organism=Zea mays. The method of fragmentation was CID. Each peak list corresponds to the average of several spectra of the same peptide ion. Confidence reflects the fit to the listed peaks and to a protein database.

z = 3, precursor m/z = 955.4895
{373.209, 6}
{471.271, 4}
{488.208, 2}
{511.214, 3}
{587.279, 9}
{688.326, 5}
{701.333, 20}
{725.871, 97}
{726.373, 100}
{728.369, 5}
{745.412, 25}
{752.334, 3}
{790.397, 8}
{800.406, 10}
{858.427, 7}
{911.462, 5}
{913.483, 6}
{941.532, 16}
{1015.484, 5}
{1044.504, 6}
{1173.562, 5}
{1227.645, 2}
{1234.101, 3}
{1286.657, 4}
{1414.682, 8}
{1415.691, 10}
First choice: GMVIGETGLWQLEPPGEEPVPPFVTGK
Estimated confidence: 90%
Chemical formula: C132H202N30O39S | Matched intensity: 80% | Order not shown by the fragments: G1-E6, G8-L9, Q11-L12, P14-E18, P19-V20, P21-K27
Identified fragments:
ion	m/z
y_7	745.412
y_7^2	373.209
y_9	941.532
y_9^2	471.271
y_14^2	725.871
y_15^2	790.397
b_6	587.279
b_7	688.326
b_9	858.427
b_10	1044.504
b_13	1414.682
y_14^2+i	726.373
b_13+i	1415.691